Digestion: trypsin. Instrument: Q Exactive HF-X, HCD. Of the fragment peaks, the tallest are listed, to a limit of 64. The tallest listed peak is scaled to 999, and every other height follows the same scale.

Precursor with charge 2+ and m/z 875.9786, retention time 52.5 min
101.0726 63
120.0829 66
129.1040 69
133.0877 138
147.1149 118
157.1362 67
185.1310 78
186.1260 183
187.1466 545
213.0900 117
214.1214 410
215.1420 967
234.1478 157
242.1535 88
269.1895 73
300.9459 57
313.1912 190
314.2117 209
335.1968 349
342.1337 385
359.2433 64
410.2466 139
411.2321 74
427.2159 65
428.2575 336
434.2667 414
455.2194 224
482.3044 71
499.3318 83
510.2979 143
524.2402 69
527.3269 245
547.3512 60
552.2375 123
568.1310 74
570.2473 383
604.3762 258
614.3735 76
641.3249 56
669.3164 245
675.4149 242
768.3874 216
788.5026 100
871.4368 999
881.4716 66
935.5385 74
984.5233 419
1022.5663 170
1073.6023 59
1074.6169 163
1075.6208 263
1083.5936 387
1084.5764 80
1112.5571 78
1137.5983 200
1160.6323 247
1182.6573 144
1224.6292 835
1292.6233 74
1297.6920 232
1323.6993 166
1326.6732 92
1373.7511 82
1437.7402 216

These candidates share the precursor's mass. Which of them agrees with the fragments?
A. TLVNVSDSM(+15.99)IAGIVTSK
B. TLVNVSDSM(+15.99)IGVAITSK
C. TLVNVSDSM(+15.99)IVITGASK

Candidate A, TLVNVSDSM(+15.99)IAGIVTSK. The number of matched b and y ions is 18 for A, 15 for B and 14 for C.

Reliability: 99%
Fragment annotation: 215.1420: b2 | 1224.6292: y12 | 187.1466: a2 | 434.2667: y4 | 214.1214: int VN | 335.1968: y3 | 428.2575: b4 | 604.3762: y6 | 1160.6323: y12-64 | 527.3269: b5 | 675.4149: y7 | 1437.7402: y14 | 314.2117: b3 | 1137.5983: y11 | 313.1912: int VNV | 186.1260: int VN-28 | 1022.5663: y10 | 1323.6993: y13 | 234.1478: y2 | 510.2979: b5-17 | 410.2466: b4-18 | 147.1149: y1 | 788.5026: y8 | 242.1535: int IAG | 499.3318: a5 | 1373.7511: y14-64 | 185.1310: int IA | 411.2321: b4-17 | 935.5385: y9 | 129.1040: y1-18 | 157.1362: int IA-28 | 547.3512: y5 | 1073.6023: y11-64